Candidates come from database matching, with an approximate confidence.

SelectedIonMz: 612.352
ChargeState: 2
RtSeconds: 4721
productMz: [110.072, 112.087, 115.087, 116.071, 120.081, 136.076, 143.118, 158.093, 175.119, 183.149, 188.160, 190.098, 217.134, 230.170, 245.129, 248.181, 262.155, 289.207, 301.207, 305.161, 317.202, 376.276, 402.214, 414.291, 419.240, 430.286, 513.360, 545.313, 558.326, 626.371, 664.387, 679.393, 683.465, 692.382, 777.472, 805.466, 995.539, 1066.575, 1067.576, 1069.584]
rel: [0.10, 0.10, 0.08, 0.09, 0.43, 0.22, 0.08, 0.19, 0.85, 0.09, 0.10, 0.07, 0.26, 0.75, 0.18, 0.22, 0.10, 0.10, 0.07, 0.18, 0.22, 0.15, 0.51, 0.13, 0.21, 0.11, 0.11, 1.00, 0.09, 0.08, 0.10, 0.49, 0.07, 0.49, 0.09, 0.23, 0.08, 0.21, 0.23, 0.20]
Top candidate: (tmt)-SLDFLPFR [0.99]
Modifications: a TMT 6/10/11-plex tag on the N-terminus
Formula: C56[13C]4H91N12[15N]O14
Bond coverage: 6 of 7
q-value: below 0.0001
Neutral mass: 1222.689 Da
Residues the ladder does not order: P6-F7
Ion assignments:
112.087 immonium R-NH3
120.081 immonium F
158.093 y1-NH3
175.119 y1
217.134 internal PF-CO
230.170 cleaved tag
245.129 internal PF
289.207 a1
305.161 y2-NH3
317.202 b1
402.214 y3-NH3
419.240 y3
430.286 b2
545.313 b3
664.387 a4
679.393 y5
692.382 b4
777.472 a5
805.466 b5

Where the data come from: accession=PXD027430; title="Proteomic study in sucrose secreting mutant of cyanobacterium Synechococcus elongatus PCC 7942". Sample: Synechococcus elongatus PCC 7942 = FACHB-805. Experimental condition: strain: PCC 7942. Protein cleavage by trypsin. Note that the instrument was Q Exactive HF.